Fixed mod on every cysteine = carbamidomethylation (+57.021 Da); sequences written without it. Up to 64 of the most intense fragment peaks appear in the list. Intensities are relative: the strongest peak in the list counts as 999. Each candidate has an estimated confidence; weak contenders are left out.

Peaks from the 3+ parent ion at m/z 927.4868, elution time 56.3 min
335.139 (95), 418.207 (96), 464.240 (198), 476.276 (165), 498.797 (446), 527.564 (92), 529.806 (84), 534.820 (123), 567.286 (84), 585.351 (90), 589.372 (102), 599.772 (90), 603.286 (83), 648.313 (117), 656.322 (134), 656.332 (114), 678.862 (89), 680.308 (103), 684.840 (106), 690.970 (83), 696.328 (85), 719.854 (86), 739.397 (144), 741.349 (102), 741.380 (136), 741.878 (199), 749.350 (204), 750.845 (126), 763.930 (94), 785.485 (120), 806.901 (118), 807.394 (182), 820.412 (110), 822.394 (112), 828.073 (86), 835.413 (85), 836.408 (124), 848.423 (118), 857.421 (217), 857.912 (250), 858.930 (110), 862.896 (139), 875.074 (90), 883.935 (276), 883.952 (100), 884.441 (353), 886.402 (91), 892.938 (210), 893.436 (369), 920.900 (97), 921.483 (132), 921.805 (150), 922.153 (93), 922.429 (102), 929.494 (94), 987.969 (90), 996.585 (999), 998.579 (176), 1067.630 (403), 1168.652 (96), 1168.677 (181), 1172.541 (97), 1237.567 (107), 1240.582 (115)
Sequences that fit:
1. LSHVIQDTSLCGLGMTAPNPVLSTLR, probability 90%
Precursor error: +0.9 ppm
Bonds covered: 10 of 25
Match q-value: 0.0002
Taxon: Candidatus Lokiarchaeum
Annotation:
y4	476.276
y9^2+	498.797
y5	589.372
b12^2+	656.322
y13^2+	678.862
b14^2+	741.380
b14^2+ iso1	741.878
y15^2+	763.930
y7	785.485
b15^2+	806.901
y16-17^2+	835.413
b16-18^2+	848.423
b16^2+	857.421
b17-18^2+	883.935
b17-17^2+	884.441
b17^2+	892.938
b17^2+ iso1	893.436
precursor-18^3+	921.483
precursor-17^3+	921.805
y9	996.585
y10	1067.630
y11	1168.677
b11-17	1237.567

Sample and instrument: The sample comes from Candidatus Lokiarchaeum ossiferum. Sample details: material: formaldehyde-crosslinked cell lysate; treatment: anti-Lokiactin antibody pull-down; extract: immunoprecipitation, on-bead digest. Peptides were produced with trypsin as the protease. Source instrument: timsTOF HT.